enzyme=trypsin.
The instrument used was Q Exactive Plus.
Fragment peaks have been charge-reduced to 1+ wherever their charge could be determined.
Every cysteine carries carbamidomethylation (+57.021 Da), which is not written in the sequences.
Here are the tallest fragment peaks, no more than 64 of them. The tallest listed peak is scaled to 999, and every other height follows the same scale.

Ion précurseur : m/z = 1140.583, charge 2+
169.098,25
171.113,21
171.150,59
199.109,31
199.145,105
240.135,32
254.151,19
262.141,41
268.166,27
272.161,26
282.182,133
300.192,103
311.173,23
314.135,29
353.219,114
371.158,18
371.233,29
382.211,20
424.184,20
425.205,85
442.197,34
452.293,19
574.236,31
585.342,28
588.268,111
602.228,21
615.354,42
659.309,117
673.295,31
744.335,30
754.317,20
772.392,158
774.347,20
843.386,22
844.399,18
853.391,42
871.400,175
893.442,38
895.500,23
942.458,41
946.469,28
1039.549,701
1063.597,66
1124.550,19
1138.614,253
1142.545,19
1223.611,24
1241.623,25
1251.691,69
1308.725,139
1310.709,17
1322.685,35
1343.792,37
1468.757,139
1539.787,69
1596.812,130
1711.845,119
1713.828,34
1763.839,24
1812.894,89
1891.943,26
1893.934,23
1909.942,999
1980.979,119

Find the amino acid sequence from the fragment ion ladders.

From precursor m/z 1140.583 and charge 2+, the neutral mass comes to 2279.151 Da.

y-ion ladder, read starting at the C-terminus, from H2O plus a proton (19.018):
y2 262.141: +243.123 = a gap that fits D + K, or R + S (order open)
y3 425.205: +163.064 = Y
y4 588.268: +163.063 = Y
y5 659.309: +71.041 = A
y6 772.392: +113.083 = L/I
y 1039.549: +267.157 = a gap of unknown composition
y 1138.614: +99.065 = V
y 1251.691: +113.077 = L/I
y 1308.725: +57.034 = G
y 1468.757: +160.032 = C(+57.02)
y 1539.787: +71.030 = A
y 1596.812: +57.025 = G
y 1711.845: +115.033 = tentatively D
y 1812.894: +101.049 = T
y 1909.942: +97.048 = P
y 1980.979: +71.037 = A
Spacing between the final y ion and MH+: 299.18 = a gap that fits L/I + W (order open)

Here is the b series, read from the N-terminus and starting from a proton (1.007):
b2 199.145: +198.138 = tentatively V + V
b3 300.192: +101.047 = T
b4 371.233: +71.041 = A
b 1142.545: +771.312 = a gap of unknown composition
b 1241.623: +99.078 = V

Putting the steps together: [198.138 Da]TAPT[115.033 Da]GACGLV[267.157 Da]LAYY[243.123 Da]. This is not a full sequence. L stands for leucine or isoleucine, which have the same mass.

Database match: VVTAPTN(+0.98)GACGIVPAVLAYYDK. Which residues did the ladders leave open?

- VV: calculated 198.137, observed 198.138
- N(+0.98): calculated 115.027, observed 115.033
- PAV: calculated 267.158, observed 267.157
- DK: calculated 243.122, observed 243.123
The peptide's calculated mass is 2279.151 Da.

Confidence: near certain, 99%
What each peak is: y2 = 262.141, y3 = 425.205, y4 = 588.268, y5 = 659.309, y6 = 772.392, y9 = 1039.549, y10 = 1138.614, y11 = 1251.691, y12 = 1308.725, y13 = 1468.757, y14 = 1539.787, y15 = 1596.812, y16 = 1711.845, y17 = 1812.894, y18 = 1909.942, y19 = 1980.979, b2 = 199.145, b3 = 300.192, b4 = 371.233, b12 = 1142.545, b13 = 1241.623, y18-H2O = 1891.943, y18-H2O^2+ = 946.469, b3-H2O = 282.182, b4-H2O = 353.219, b12-H2O = 1124.550, b13-H2O = 1223.611, a2 = 171.150, int. AP = 169.098, int. GI = 171.113, int. PT = 199.109, int. VTA-H2O = 254.151, int. VPA = 268.166, int. VTA = 272.161, int. PTN(+0.98) = 314.135, int. PTN(+0.98)G = 371.158, int. PTN(+0.98)GA = 442.197, int. PTN(+0.98)GAC = 602.228, int. PAVLAY = 615.354